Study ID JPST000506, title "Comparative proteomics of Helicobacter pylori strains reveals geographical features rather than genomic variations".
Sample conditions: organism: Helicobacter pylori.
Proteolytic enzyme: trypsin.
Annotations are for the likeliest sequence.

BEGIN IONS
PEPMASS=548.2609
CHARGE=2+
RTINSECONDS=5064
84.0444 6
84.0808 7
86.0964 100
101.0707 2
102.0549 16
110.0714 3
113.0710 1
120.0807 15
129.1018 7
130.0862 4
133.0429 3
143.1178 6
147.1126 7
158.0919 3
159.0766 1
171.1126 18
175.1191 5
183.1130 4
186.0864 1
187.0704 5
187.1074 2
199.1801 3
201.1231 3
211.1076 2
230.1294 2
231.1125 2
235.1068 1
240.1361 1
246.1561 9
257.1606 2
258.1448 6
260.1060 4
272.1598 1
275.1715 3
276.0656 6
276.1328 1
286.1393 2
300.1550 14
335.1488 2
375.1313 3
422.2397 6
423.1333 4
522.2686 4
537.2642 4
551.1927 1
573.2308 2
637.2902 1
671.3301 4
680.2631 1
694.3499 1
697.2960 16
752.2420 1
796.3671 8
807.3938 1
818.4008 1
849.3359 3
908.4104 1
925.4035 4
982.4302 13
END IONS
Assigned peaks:
ion	m/z
y1	147.1126
y2	275.1715
y3	422.2397
y4	537.2642
y5	697.2960
y6	796.3671
y7	925.4035
y8	982.4302
b2	171.1126
b3	300.1550
y1-H2O	129.1018
y1-NH3	130.0862
y2-H2O	257.1606
y2-NH3	258.1448
y5-NH3	680.2631
a2	143.1178
a3	272.1598
internal GE-CO	159.0766
internal GE	187.0704
internal VC[+57.0215]	260.1060
internal C[+57.0215]D	276.0656
internal FQ	276.1328
internal GEV	286.1393
internal VC[+57.0215]D	375.1313
internal C[+57.0215]DF	423.1333
internal C[+57.0215]DFQ	551.1927
imm E-H2O	84.0444
imm K-NH3	84.0808
imm L/I	86.0964
imm Q	101.0707
imm E	102.0549
imm F	120.0807
imm C(cam)	133.0429
Suggested sequence: LGEVC[+57.0215]DFQK
Conf.: almost certain
Modified residues: carbamidomethylation on C5; Chemical formula: C47H74N12O16S; Matched intensity: 82%; Backbone bonds with an ion: 8 of 8; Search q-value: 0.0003; Precursor neutral mass: 1094.507 Da